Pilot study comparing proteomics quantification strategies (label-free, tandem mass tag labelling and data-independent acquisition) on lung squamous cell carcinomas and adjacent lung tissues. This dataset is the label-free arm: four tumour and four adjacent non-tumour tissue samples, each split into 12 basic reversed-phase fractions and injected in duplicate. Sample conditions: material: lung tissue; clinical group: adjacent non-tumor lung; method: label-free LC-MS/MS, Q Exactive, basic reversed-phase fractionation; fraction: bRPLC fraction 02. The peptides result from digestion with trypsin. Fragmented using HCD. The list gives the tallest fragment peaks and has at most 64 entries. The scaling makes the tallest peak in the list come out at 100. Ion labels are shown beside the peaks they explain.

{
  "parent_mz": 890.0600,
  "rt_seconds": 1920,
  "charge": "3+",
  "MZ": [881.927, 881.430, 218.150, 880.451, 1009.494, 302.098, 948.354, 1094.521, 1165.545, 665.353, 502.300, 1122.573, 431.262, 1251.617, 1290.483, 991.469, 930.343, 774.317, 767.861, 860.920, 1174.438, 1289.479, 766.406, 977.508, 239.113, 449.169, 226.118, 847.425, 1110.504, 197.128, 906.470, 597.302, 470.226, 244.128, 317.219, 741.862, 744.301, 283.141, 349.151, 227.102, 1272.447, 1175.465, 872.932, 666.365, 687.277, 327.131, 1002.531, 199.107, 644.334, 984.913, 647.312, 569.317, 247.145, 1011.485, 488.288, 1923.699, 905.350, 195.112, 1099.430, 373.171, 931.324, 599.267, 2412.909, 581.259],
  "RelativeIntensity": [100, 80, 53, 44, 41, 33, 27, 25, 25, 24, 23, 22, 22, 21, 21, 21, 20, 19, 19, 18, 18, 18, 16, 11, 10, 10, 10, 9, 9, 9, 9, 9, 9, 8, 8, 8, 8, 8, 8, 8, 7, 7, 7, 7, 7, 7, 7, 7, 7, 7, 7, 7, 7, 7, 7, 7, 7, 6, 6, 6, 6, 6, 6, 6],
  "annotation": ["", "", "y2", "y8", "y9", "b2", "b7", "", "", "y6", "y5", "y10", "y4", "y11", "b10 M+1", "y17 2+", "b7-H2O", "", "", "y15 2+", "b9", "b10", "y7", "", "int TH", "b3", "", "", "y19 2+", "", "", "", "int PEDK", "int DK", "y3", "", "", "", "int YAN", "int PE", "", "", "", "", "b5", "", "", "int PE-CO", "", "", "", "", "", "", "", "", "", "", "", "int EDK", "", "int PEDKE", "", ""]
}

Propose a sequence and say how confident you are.
1. [Carbamyl]-EEFTHTC[Carbamidomethyl]PEDKEIENTYANVAK [highly likely]

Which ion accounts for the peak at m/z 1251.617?
Peak m/z 1251.617 -> y11: the last 11 residues (EIENTYANVAK), charge 1+.